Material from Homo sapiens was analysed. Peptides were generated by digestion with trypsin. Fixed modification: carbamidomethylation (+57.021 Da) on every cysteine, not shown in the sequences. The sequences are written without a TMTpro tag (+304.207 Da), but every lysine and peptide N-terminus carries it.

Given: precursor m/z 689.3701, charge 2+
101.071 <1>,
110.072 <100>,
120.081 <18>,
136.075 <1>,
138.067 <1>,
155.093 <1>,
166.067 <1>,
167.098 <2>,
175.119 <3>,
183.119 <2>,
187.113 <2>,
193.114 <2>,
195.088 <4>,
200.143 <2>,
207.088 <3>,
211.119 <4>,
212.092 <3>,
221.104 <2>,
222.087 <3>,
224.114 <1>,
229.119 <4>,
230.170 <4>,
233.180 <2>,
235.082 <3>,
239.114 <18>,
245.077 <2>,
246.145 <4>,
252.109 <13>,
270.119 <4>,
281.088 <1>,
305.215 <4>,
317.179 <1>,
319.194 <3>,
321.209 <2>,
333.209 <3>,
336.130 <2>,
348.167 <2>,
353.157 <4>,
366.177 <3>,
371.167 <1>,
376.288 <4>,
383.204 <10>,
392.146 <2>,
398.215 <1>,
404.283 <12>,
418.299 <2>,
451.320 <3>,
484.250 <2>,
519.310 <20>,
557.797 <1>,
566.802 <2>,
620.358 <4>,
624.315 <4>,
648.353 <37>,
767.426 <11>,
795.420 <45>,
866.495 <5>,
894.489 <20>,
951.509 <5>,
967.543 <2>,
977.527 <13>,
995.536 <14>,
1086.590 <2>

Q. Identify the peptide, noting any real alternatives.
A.
1. VDEFVTHNL - 99%

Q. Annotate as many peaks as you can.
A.
110.072  immonium H
795.420  b4
648.353  b3
519.310  b2
894.489  b5
120.081  immonium F
239.114  internal-TH
995.536  b6
977.527  b6-H2O
252.109  internal-HN
404.283  b1
767.426  a4
383.204  y3
866.495  a5
211.119  internal-TH-CO
246.145  y2
376.288  a1
229.119  y2-NH3
620.358  a3
353.157  internal-THN
305.215  whole tag
366.177  y3-NH3
484.250  y4
245.077  internal-DE
566.802  b7^2
221.104  internal-TH-H2O
392.146  internal-DEF
967.543  a6
557.797  b7-H2O^2
224.114  internal-HN-CO